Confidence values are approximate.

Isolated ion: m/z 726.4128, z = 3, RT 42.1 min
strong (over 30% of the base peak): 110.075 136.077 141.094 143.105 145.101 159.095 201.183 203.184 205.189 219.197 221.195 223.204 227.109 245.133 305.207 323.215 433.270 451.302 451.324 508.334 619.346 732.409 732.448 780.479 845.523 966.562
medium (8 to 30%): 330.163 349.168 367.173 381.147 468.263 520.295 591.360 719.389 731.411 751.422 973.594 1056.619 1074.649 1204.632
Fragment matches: [(451.324, "y1"), (780.479, "y4"), (966.562, "y5"), (433.270, "b1"), (619.346, "b2"), (732.448, "b3"), (845.523, "b4"), (973.594, "b5"), (1074.649, "b6"), (1056.619, "b6-H2O"), (591.360, "a2"), (367.173, "int QTH"), (159.095, "immonium W")]
Putative IDs:
- (itraq8)-QWLLQTHWTLDK(itraq8)	0.99
Modifications: an iTRAQ 8-plex tag on the N-terminus and an iTRAQ 8-plex tag on K12; Chemical formula: C88[13C]14H157N25[15N]2O25; Matched intensity: 35%; Bonds covered: 9 of 11; Protein: PH domain-containing protein (FERMT3, A0ABI8AMF2); Location: 71-82; Protein's organism: Felis catus; Neutral mass: 2176.217 Da

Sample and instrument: Derived from Felis catus. Sample details: time: 7 days post-infection. Enzymatic digestion was performed using trypsin. Instrument used: TripleTOF 5600.